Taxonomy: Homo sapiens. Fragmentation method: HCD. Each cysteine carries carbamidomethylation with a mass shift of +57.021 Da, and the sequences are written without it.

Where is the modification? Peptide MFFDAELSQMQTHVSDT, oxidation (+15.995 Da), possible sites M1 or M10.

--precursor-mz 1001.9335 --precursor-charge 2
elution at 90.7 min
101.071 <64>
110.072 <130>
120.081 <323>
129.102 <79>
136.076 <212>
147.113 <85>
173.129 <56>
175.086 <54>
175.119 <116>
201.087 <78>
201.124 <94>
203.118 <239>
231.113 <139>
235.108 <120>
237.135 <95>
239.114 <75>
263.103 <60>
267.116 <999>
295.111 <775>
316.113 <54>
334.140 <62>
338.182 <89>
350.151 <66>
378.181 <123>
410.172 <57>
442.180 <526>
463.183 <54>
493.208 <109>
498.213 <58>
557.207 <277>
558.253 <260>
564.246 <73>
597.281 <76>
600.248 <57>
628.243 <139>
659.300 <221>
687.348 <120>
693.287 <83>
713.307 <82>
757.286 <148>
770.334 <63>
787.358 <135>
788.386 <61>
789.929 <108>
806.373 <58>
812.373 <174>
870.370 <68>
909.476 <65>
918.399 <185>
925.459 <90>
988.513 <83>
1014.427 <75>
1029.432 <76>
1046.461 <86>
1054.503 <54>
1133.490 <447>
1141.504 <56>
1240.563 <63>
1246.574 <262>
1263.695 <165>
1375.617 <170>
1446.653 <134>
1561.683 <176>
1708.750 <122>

M(ox)FFDAELSQMQTHVSDT, modified at M1. Ion(s) b2+ at 295.111, b3+ at 442.180 and y10+ at 1133.490: match for M1, no match for M10.

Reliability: confident
Fragment assignments: 101.071 -> immonium Q | 110.072 -> immonium H | 120.081 -> immonium F | 173.129 -> internal-LS-CO | 201.087 -> internal-AE | 201.124 -> internal-LS | 231.113 -> b2-CH4SO+ | 235.108 -> internal-FD-CO | 237.135 -> internal-HV | 239.114 -> internal-TH | 263.103 -> internal-FD | 267.116 -> a2+ | 295.111 -> b2+ | 316.113 -> internal-DAE | 334.140 -> internal-FDA | 338.182 -> internal-THV | 378.181 -> b3-CH4SO+ | 410.172 -> internal-FFD | 442.180 -> b3+ | 463.183 -> internal-FDAE | 493.208 -> b4-CH4SO+ | 498.213 -> internal-MQTH | 557.207 -> b4+ | 558.253 -> y5+ | 564.246 -> b5-CH4SO+ | 600.248 -> a5+ | 628.243 -> b5+ | 659.300 -> y6+ | 693.287 -> b6-CH4SO+ | 757.286 -> b6+ | 770.334 -> y7-NH3+ | 787.358 -> y7+ | 806.373 -> b7-CH4SO+ | 870.370 -> b7+ | 918.399 -> y8+ | 1029.432 -> y9-NH3+ | 1046.461 -> y9+ | 1133.490 -> y10+ | 1246.574 -> y11+ | 1375.617 -> y12+ | 1446.653 -> y13+ | 1561.683 -> y14+ | 1708.750 -> y15+